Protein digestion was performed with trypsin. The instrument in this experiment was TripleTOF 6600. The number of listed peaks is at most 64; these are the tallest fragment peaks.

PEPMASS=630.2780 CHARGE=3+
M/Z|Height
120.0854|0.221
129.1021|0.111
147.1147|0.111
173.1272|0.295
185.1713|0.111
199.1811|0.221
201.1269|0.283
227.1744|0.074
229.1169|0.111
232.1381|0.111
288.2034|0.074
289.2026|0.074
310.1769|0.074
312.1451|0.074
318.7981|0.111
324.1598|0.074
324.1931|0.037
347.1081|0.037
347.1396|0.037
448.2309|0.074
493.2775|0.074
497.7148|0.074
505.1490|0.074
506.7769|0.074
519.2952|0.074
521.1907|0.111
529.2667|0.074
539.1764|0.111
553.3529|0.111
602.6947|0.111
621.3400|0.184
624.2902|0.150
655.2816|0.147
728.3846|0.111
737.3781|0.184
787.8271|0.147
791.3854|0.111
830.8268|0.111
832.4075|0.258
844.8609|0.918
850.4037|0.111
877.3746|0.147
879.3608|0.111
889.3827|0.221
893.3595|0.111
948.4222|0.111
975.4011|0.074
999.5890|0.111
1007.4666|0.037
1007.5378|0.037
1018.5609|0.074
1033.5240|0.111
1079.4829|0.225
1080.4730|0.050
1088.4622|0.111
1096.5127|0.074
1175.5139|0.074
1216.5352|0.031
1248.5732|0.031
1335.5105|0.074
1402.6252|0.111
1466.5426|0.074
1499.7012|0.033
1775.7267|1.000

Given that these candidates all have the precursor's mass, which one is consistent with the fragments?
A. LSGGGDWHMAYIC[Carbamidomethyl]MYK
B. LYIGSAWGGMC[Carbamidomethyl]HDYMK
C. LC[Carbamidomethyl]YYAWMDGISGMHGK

A, that is, LSGGGDWHMAYIC[Carbamidomethyl]MYK. Matched b and y ions: 11 for A, 2 for B and 2 for C.

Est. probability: 0.99
Fragment ions: 1775.7267 [y15], 844.8609 [y14^2+], 173.1272 [a2], 201.1269 [b2], 1079.4829 [y8], 624.2902 [parent-H2O^3+], 655.2816 [b7-H2O], 787.8271 [y12^2+], 129.1021 [y1-H2O], 147.1147 [y1], 879.3608 [y15-H2O^2+], 948.4222 [y7], 1402.6252 [y10], 310.1769 [y2], 497.7148 [b10-H2O^2+], 1175.5139 [b11], 1216.5352 [y9]